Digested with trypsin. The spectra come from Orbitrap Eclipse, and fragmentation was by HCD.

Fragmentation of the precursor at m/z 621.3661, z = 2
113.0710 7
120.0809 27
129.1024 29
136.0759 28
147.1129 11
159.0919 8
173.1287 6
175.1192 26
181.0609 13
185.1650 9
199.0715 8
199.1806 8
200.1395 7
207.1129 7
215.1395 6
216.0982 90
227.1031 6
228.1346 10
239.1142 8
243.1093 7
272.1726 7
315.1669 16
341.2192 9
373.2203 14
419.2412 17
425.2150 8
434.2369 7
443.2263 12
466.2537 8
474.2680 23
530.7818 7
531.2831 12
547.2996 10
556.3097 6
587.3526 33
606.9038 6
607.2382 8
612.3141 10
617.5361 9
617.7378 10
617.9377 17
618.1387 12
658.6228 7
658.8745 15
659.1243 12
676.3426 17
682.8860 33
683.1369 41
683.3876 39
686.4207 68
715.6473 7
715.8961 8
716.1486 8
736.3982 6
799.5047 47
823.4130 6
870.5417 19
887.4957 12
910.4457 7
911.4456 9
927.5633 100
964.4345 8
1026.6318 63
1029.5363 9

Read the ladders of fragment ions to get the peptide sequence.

The precursor is at m/z 621.3661, its charge is 2+, and its neutral mass is 1240.718 Da.

We read the y series from the C-terminus, starting from water plus a proton (19.018):
y1 175.1192: +156.1014 = R
y3 373.2203: +198.1011 = a gap that fits P + T (order open)
y4 474.2680: +101.0477 = T
y5 587.3526: +113.0846 = L/I
y6 686.4207: +99.0681 = V
y7 799.5047: +113.0840 = L/I
y8 870.5417: +71.0370 = A
y9 927.5633: +57.0216 = G
y10 1026.6318: +99.0685 = V
Spacing between the final y ion and MH+: 215.09 = a gap that fits N + T, or Q + S (order open)

b ions, from the N-terminus, starting at a proton (1.007):
b2 216.0982: +215.0909 = a gap that fits N + T, or Q + S (order open)
b3 315.1669: +99.0687 = V
b? 443.2263: +128.0594 = a gap that fits Q, or A + G (order open)
b? 556.3097: +113.0834 = L/I

Sequence with mass gaps: <215.0909>VGALVLT<198.1011>R. L is written for L/I.

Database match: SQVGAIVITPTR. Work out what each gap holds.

215.0909 = SQ (calculated 215.091)
198.1011 = PT (calculated 198.100)
Whole peptide: calculated 1240.714 Da, measured 1240.718.

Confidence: 99%
Assigned peaks: y1 = 175.1192, y3 = 373.2203, y4 = 474.2680, y5 = 587.3526, y6 = 686.4207, y7 = 799.5047, y8 = 870.5417, y9 = 927.5633, y10 = 1026.6318, b2 = 216.0982, b3 = 315.1669, b5 = 443.2263, b6 = 556.3097, b2-NH3 = 199.0715, b5-H2O = 425.2150, internal QV-CO = 200.1395, internal IT = 215.1395, internal QV = 228.1346, internal VGAI = 341.2192